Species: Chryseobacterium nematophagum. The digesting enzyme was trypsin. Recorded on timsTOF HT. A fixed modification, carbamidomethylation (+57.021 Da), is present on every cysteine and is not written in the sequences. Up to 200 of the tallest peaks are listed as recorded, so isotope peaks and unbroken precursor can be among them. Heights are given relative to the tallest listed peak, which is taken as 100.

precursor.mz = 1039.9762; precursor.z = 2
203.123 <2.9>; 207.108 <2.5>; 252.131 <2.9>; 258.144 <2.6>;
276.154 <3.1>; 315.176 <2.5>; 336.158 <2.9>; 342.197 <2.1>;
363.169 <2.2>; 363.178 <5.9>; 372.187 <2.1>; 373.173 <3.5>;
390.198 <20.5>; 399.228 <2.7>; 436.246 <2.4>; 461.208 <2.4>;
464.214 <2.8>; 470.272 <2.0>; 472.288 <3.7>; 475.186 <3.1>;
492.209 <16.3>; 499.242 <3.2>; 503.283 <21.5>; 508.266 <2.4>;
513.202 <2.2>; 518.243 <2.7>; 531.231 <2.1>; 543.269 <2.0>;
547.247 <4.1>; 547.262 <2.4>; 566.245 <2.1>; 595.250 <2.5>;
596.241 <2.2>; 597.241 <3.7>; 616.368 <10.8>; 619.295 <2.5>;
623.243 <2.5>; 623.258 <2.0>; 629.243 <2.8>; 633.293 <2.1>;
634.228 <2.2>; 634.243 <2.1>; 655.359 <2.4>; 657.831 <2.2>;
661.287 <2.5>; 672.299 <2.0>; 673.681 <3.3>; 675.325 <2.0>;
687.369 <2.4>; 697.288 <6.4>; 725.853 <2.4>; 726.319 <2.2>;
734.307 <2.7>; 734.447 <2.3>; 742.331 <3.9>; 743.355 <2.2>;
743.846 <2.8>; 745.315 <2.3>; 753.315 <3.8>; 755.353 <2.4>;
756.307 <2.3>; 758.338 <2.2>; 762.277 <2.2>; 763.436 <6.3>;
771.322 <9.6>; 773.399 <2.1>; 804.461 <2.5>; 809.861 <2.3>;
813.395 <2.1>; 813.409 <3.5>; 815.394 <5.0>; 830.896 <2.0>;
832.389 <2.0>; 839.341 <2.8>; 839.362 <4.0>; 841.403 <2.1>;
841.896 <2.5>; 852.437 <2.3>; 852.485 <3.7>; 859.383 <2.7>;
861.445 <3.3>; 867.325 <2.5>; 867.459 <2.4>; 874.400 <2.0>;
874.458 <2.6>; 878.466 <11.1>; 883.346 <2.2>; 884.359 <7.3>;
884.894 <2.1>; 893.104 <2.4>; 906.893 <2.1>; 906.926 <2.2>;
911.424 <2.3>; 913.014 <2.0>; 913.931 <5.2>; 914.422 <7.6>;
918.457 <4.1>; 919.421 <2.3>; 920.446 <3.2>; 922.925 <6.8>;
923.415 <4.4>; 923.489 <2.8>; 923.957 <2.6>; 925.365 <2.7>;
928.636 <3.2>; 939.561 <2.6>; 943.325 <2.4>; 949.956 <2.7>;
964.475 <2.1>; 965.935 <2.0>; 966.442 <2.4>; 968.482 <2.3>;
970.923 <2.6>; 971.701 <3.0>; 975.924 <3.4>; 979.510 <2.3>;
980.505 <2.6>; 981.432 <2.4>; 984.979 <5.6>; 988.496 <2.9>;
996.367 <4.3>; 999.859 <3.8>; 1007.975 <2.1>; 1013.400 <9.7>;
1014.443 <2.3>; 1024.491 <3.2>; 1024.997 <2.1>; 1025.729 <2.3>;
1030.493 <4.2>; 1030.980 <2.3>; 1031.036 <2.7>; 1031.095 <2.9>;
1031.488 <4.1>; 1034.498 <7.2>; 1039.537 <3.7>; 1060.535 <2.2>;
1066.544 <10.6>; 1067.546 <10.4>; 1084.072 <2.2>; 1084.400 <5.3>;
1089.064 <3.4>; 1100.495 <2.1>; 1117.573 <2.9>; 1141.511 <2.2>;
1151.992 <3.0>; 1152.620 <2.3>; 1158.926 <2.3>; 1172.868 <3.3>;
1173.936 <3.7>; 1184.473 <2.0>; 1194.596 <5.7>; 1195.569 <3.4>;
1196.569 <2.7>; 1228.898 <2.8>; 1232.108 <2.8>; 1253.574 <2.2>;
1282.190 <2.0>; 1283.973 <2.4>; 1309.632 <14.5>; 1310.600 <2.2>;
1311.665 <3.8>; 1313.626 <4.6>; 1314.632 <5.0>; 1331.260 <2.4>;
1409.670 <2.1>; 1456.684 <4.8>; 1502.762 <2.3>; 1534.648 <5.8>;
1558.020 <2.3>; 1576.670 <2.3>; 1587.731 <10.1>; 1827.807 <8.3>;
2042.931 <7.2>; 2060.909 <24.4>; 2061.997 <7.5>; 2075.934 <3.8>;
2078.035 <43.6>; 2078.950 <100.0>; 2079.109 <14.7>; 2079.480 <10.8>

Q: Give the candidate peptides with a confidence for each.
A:
  SFQEMFNESTDFIINEK, probability 99%

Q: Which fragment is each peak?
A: y2 276.154; y3 390.198; y4 503.283; y5 616.368; y6 763.436; y7 878.466; y8 979.510; y9 1066.544; y10 1195.569; y11 1309.632; y12 1456.684; y13 1587.731; y15 2+ 922.925; b3 363.169; b4 492.209; b5 623.243; b7 884.359; b8 1013.400; b13 1576.670; y2-H2O 258.144; y3-H2O 372.187; y3-NH3 373.173; y7-NH3 861.445; y15-NH3 1827.807; y15-H2O 2+ 913.931; y15-NH3 2+ 914.422; b4-NH3 475.186; b7-NH3 867.325; b8-NH3 996.367; b10-NH3 1184.473; a4 464.214; prec-H2O 2+ 1030.980; prec 2078.950; prec-H2O 2+ 13C 1031.488; y9 13C 1067.546; y10 13C 1196.569

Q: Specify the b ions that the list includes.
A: b3, b4, b5, b7, b8 and b13.

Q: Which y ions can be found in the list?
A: y2, y3, y4, y5, y6, y7, y8, y9, y10, y11, y12, y13 and y15.

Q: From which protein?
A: DUF3276 family protein (D1631_17570, A0A3M7TJG7), residues 69 to 85.